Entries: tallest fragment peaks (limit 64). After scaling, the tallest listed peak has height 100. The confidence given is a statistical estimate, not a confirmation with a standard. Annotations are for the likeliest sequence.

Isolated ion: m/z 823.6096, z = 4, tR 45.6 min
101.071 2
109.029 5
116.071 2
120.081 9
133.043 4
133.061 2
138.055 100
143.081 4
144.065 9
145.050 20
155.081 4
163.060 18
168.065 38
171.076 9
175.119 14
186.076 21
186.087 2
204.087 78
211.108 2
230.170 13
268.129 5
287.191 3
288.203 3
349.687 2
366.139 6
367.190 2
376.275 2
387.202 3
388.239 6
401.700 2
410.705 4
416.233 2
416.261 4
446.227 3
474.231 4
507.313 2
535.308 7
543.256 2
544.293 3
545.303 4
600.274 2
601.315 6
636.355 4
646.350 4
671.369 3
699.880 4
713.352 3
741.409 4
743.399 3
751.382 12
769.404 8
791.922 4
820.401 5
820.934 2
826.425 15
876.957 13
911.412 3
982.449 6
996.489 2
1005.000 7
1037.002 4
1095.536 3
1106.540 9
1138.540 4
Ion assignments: 175.12 [y1], 288.20 [y2], 416.26 [y3], 545.30 [y4], 646.35 [y5], 287.19 [b1], 388.24 [b2], 535.31 [b3], 636.36 [b4], 751.38 [b5], 911.41 [b6], 982.45 [b7], 1095.54 [b8], 507.31 [a3], 138.06 [HexNAc fragment], 144.07 [HexNAc fragment], 168.07 [HexNAc-2H2O], 186.08 [HexNAc-H2O], 204.09 [HexNAc], 366.14 [HexHexNAc], 1037.00 [Y0²⁺], 1138.54 [Y1²⁺], 186.09 [internal-AN], 101.07 [Imm-Q], 120.08 [Imm-F], 133.04 [Imm-C(cam)], 230.17 [whole tag]
Best candidate: [TMT6plex]-GTFTDC[Carbamidomethyl]ALAN[Glycan:HexNAc2Hex5]M[Oxidation]TEQIR with an M+2 precursor
Match probability: 90%
Modified residues: a TMT 6/10/11-plex tag on the N-terminus, carbamidomethylation on C6, an N-glycan of composition HexNAc2Hex5 on N10 and oxidation on M11
Elemental formula: C129[13C]4H218N25[15N]O65S2
Theoretical neutral mass: 3288.4098 Da
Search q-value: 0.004
From protein: Collagen alpha-2(VI) chain (COL6A2, P12110)
Taxon: Homo sapiens
Neutral mass: 3290.409 Da (M+2 peak)
Residues whose order the peaks leave open: A9-M11

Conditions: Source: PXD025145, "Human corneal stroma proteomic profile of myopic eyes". Source species: Homo sapiens. Cross-sectional case-control study comparing the corneal stroma proteome of eyes with low versus high myopia, using lenticules removed during small incision lenticule extraction surgery. Nine eyes per group were pooled into three mixtures per group, labelled with TMT and analysed together in one multiplex split into fractions; key proteins were validated by PRM. Conditions of this sample: run type: fraction series; material: corneal stroma tissue (surgical lenticule); clinical group: myopia; tmt channels: low myopia (3 pools) and high myopia (3 pools); fraction: fraction 8. Digestion enzyme: trypsin. Recorded with HCD fragmentation (instrument: Q Exactive).